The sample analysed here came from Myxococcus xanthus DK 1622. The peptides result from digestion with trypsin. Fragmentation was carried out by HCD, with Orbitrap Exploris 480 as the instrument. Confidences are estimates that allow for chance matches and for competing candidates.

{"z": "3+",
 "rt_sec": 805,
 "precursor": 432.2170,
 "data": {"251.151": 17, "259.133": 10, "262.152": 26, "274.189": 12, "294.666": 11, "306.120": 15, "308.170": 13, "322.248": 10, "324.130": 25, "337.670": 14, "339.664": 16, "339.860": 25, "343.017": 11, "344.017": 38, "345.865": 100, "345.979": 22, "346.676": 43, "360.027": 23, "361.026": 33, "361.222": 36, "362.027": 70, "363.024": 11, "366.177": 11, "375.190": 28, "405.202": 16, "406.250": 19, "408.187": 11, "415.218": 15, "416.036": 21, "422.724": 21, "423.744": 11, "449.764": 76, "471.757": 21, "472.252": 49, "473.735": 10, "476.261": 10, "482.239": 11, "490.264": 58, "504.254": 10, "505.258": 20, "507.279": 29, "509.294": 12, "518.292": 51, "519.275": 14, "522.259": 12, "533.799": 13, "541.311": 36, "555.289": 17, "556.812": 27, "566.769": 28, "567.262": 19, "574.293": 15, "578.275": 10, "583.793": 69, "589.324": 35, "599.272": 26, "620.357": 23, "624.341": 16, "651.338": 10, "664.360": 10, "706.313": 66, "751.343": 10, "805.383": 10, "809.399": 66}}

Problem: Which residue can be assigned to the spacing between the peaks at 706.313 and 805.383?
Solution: The step is 99.070; valine (V) has residue mass 99.068 and matches it.

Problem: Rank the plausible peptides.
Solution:
1. GAERYEVEVSR (99%)

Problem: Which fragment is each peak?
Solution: y2 +SR 262.152; y3 +V 361.222; y4 +E 490.264; y5 +V 589.324; y8(2+) +RYE 519.275; y9(2+) +E 583.793; b6 706.313; b7 +V 805.383; y4-H2O 472.252; internal VEVS 415.218

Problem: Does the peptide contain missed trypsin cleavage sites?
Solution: The peptide has 1, after R4.

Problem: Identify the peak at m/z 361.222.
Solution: The peak at m/z 361.222 comes from y3, that is, the last 3 residues (VSR), charge 1+.

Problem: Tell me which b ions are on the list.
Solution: b6 and b7.

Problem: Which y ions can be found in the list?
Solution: y2, y3, y4, y5, y8 and y9.